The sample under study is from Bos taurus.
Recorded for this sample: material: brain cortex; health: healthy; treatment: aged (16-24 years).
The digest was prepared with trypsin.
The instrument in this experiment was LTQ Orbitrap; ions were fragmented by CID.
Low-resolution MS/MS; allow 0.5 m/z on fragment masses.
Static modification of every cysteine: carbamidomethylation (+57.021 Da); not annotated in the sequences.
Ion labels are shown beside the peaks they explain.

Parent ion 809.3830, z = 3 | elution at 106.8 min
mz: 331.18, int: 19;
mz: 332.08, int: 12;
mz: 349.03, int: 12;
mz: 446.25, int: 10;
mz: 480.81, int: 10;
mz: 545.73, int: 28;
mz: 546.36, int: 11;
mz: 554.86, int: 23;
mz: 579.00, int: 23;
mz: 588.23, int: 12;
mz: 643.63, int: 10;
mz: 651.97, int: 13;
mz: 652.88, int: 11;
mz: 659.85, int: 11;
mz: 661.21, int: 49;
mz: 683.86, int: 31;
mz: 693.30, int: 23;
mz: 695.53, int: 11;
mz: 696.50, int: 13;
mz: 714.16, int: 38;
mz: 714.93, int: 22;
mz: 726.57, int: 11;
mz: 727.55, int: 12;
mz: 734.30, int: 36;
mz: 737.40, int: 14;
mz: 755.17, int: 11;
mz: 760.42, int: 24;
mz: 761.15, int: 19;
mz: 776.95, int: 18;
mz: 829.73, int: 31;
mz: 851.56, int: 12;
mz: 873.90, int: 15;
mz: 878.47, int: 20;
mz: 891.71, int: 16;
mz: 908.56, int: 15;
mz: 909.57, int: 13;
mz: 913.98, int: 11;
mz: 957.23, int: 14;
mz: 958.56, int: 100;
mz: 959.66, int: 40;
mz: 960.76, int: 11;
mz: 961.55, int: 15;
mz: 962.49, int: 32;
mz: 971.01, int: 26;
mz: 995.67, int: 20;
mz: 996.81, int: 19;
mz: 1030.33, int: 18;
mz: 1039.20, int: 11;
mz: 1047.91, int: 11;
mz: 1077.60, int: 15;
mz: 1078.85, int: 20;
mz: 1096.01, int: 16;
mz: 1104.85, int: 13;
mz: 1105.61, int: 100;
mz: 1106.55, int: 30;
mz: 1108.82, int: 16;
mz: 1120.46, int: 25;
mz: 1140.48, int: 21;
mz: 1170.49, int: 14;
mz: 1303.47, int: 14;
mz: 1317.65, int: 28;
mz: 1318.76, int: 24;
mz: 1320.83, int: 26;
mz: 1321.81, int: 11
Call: unidentified